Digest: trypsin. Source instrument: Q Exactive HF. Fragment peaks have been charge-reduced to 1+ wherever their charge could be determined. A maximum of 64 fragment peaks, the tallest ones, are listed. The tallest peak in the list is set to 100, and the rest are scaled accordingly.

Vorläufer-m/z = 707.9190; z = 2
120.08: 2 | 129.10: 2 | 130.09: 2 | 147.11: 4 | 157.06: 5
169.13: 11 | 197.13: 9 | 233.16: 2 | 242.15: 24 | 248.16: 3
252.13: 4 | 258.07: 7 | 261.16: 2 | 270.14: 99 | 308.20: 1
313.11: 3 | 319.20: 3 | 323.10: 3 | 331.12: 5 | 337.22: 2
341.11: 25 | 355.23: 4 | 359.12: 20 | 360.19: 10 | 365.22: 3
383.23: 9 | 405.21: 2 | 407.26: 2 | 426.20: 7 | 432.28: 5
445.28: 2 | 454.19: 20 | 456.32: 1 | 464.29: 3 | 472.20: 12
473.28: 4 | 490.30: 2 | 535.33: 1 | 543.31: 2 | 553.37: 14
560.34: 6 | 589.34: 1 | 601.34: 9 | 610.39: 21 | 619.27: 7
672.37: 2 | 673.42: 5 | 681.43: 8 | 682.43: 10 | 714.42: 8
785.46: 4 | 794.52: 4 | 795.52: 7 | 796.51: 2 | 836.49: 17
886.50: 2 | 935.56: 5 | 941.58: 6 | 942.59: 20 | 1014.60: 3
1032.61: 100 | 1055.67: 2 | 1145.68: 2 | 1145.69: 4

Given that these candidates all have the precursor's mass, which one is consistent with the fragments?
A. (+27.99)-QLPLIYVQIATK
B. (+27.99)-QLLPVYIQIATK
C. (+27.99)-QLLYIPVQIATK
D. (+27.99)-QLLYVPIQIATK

Selected: B, (+27.99)-QLLPVYIQIATK.

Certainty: 0.90
Peak labels: 147.11 [y1], 248.16 [y2], 319.20 [y3], 432.28 [y4], 560.34 [y5], 673.42 [y6], 836.49 [y7], 935.56 [y8], 1032.61 [y9], 1145.69 [y10], 157.06 [b1], 270.14 [b2], 383.23 [b3], 129.10 [y1-H2O], 130.09 [y1-NH3], 543.31 [y5-NH3], 1014.60 [y9-H2O], 252.13 [b2-H2O], 365.22 [b3-H2O], 242.15 [a2], 355.23 [a3], 169.13 [int. PV-CO], 197.13 [int. PV], 360.19 [int. PVY], 405.21 [int. YIQ], 473.28 [int. LPVY], 714.42 [int. PVYIQI]